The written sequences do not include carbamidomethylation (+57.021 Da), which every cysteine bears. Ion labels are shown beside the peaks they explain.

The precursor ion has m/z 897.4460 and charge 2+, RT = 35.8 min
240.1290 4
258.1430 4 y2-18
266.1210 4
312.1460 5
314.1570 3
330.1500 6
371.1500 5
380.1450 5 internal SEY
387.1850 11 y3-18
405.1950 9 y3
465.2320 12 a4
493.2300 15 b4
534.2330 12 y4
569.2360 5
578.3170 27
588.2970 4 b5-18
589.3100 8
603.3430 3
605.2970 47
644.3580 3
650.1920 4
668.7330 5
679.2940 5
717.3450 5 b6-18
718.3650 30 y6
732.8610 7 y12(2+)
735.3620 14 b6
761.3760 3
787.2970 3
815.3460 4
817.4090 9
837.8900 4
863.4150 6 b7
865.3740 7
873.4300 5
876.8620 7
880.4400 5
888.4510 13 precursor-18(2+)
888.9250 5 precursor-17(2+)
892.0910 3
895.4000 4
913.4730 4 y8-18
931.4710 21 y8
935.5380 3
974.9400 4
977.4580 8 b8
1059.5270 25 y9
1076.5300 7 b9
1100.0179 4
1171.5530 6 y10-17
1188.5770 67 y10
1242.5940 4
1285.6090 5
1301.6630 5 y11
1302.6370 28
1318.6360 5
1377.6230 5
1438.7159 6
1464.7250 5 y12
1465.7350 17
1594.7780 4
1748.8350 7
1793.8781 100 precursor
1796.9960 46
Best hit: LSEYIEQNVLAEEEK [near certain]
Modified residues: none | Calculated monoisotopic mass: 1792.8731 Da | Error: +2.4 ppm | Intensity explained: 55% | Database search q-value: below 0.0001 | Precursor neutral mass: 1792.877 Da

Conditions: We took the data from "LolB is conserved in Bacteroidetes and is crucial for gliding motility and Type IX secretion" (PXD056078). The sample originates from Flavobacterium johnsoniae. Digest: trypsin. Instrument of acquisition: timsTOF Pro.